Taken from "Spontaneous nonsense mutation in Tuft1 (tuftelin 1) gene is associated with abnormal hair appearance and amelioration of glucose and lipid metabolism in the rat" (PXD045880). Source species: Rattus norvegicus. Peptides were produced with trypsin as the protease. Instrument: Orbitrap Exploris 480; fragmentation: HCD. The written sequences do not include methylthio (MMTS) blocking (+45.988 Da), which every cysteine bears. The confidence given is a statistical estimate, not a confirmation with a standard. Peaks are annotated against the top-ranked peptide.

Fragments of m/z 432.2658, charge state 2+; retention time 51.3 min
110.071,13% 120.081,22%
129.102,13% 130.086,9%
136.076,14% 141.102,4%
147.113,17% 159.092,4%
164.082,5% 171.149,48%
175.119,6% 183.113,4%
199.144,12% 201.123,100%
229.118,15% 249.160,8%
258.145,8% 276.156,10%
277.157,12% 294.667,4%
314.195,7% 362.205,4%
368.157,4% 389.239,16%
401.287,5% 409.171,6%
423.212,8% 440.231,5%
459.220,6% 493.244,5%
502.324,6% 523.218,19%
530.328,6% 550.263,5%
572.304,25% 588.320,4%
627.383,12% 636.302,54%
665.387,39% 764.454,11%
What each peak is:
m/z 147.113: y1+ +K
m/z 276.156: y2+ +E
m/z 389.239: y3+ +L
m/z 502.324: y4+ +I
m/z 665.387: y5+ +Y
m/z 764.454: y6+ +V
m/z 199.144: b2+ +VV
m/z 362.205: b3+ +Y
m/z 129.102: y1-H2O+
m/z 130.086: y1-NH3+
m/z 258.145: y2-H2O+
m/z 171.149: a2+
m/z 136.076: Y immonium
Candidates, best first: {"VVYILEK": 0.99}
Mods: none
Molecular formula: C42H70N8O11
Calculated monoisotopic mass: 862.5164 Da
Error: +0.7 ppm
Share of listed intensity explained: 36%
Precursor neutral mass: 862.517 Da
Residues the ladder does not order: none